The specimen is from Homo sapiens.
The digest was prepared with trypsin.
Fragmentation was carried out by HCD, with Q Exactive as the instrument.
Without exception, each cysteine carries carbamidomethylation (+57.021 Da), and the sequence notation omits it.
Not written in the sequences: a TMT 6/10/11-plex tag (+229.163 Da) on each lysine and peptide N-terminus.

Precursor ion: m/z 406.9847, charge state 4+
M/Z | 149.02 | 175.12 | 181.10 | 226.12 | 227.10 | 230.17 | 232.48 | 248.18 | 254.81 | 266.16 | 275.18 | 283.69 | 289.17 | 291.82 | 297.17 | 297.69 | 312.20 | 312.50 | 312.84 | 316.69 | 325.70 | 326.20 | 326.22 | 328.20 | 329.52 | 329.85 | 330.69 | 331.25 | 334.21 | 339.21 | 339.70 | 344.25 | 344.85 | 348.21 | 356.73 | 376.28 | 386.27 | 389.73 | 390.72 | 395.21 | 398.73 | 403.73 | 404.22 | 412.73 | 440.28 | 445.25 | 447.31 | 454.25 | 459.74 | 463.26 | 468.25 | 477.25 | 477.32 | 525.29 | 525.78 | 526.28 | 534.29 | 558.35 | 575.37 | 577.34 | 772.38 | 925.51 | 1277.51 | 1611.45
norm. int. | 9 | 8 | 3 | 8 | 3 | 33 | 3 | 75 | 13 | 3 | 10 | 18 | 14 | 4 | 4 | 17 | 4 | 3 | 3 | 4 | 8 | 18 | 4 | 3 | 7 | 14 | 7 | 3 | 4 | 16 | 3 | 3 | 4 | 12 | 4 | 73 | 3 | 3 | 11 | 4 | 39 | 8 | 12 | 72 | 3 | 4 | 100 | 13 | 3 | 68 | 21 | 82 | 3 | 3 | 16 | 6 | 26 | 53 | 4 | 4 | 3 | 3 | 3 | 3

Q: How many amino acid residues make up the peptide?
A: The peptide has 10 residues.

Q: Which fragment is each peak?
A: 376.28 -> y1 | 447.31 -> y2 | 575.37 -> y3 | 386.27 -> b1 | 297.69 -> b3^2 | 348.21 -> b4^2 | 232.48 -> b4^3 | 412.73 -> b5^2 | 477.25 -> b6^2 | 525.78 -> b7^2 | 558.35 -> y3-17 | 328.20 -> y4-17^2 | 440.28 -> b2-17 | 577.34 -> b3-17 | 289.17 -> b3-17^2 | 339.21 -> b4-18^2 | 339.70 -> b4-17^2 | 403.73 -> b5-18^2 | 404.22 -> b5-17^2 | 468.25 -> b6-18^2 | 226.12 -> int(PQ) | 227.10 -> int(EP) | 230.17 -> intact tag

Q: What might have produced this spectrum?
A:
1. RAHTEEPQAK | 99%

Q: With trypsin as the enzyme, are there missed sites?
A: 1 (after R1).